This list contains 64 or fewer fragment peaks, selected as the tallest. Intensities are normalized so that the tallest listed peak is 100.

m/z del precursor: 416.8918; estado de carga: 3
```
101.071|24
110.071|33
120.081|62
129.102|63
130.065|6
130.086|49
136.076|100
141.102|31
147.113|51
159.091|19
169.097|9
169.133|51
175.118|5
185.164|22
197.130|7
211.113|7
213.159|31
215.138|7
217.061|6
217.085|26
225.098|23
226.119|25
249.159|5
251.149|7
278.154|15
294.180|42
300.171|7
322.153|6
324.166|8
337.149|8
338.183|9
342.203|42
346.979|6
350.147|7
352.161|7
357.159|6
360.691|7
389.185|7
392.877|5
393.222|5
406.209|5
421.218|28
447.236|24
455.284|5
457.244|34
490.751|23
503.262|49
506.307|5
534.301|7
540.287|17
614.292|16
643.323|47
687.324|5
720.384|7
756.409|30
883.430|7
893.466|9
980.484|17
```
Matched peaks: 147.113 -> y1 +K, 278.154 -> y2 +M, 406.209 -> y3 +Q, 503.262 -> y4 +P, 213.159 -> b2 +LV, 342.203 -> b3 +E, 455.284 -> b4 +L, 129.102 -> y1-H2O, 130.086 -> y1-NH3, 389.185 -> y3-NH3, 614.292 -> y5-NH3, 185.164 -> a2, 357.159 -> internal PQM, 101.071 -> imm(Q), 136.076 -> imm(Y)
Likeliest peptide: LVELYQPQMK, probability 99%
Modifications: none | Monoisotopic mass: 1247.6584 Da | Precursor error: -3.9 ppm | Intensity explained: 41% | Backbone bonds with an ion: 7 of 9 | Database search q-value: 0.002 | Protein match: Glutamate--tRNA ligase (gltX, Q8DVX9) | Location: 361-370
Likely interfering peptide: APVSHIWYFK, charge 3, m/z 416.56; its peaks: 169.097 -> b2, 294.180 -> y2, 457.244 -> y3, 643.323 -> y4, 756.409 -> y5, 893.466 -> y6

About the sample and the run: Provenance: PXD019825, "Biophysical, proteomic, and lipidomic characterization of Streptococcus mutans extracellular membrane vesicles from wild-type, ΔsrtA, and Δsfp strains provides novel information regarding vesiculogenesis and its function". The sample was obtained from Streptococcus mutans serotype C. Sample conditions: material: cytoplasmic membrane; medium: Terleckyj defined medium; genotype: srtA deletion. Digestion protease: trypsin. Measured on Q Exactive HF.